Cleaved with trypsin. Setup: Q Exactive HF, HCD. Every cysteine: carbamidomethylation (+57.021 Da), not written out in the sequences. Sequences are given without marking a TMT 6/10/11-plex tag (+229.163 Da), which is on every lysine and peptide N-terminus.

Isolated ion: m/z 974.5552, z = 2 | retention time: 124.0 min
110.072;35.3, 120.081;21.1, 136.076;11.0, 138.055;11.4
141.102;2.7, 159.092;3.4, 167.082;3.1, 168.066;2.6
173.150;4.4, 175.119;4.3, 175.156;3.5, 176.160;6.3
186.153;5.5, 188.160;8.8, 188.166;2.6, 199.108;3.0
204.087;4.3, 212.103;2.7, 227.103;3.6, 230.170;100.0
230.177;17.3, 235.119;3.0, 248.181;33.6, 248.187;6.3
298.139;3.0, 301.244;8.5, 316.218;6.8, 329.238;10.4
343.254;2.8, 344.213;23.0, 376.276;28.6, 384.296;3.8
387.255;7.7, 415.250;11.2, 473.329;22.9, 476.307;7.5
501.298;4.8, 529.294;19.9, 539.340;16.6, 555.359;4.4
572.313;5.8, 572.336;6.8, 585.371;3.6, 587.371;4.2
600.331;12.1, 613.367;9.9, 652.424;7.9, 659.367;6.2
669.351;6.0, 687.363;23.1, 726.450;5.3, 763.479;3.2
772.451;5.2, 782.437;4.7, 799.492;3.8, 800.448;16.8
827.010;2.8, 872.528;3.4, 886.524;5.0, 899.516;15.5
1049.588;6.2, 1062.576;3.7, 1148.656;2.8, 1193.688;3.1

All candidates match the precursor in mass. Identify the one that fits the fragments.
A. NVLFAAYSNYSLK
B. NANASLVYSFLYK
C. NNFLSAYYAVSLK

NANASLVYSFLYK, labeled B. b and y ions matched to peaks: 2 for A, 15 for B and 3 for C.

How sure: almost certain, 99%
Annotation:
120.081  imm(F)
136.076  imm(Y)
230.170  whole tag
316.218  a1
344.213  b1
376.276  y1
387.255  a2
415.250  b2
501.298  a3
529.294  b3
539.340  y2
572.336  a4
600.331  b4
652.424  y3
659.367  a5
669.351  b5-H2O
687.363  b5
772.451  a6
782.437  b6-H2O
799.492  y4
800.448  b6
886.524  y5
899.516  b7
1049.588  y6
1062.576  b8
1148.656  y7